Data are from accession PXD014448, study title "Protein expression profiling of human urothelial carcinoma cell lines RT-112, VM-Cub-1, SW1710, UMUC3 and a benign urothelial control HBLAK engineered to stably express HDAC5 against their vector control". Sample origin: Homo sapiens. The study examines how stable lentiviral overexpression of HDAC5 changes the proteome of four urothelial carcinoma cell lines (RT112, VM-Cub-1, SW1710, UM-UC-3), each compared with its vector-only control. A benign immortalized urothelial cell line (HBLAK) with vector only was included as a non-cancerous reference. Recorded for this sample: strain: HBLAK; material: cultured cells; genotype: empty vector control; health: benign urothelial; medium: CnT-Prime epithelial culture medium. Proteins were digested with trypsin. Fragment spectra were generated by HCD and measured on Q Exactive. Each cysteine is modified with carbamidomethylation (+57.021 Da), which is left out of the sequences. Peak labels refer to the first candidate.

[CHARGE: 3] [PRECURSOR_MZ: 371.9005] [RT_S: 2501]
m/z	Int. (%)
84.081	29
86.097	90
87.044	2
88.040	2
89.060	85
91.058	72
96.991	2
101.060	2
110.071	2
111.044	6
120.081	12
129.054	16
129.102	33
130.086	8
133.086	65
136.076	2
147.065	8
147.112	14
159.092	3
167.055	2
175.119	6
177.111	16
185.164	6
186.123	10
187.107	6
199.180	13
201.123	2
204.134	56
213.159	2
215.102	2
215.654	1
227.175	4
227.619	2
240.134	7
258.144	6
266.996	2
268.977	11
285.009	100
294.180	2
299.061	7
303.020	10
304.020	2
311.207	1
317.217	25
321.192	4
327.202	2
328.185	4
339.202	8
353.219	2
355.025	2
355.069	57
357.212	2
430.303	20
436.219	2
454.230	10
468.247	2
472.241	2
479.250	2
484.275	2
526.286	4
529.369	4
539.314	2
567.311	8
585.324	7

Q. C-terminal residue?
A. Lysine, i.e. K.

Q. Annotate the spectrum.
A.
147.112 y1
204.134 y2
317.217 y3
430.303 y4
215.654 y4^2+
529.369 y5
258.144 b2
357.212 b3
472.241 b4
585.324 b5
129.102 y1-18
130.086 y1-17
186.123 y2-18
187.107 y2-17
240.134 b2-18
339.202 b3-18
454.230 b4-18
227.619 b4-18^2+
567.311 b5-18
328.185 internal VDL
84.081 immonium K-17
86.097 immonium L/I
88.040 immonium D

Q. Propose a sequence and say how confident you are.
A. EKVDLVLLGK
Estimated probability: 0.99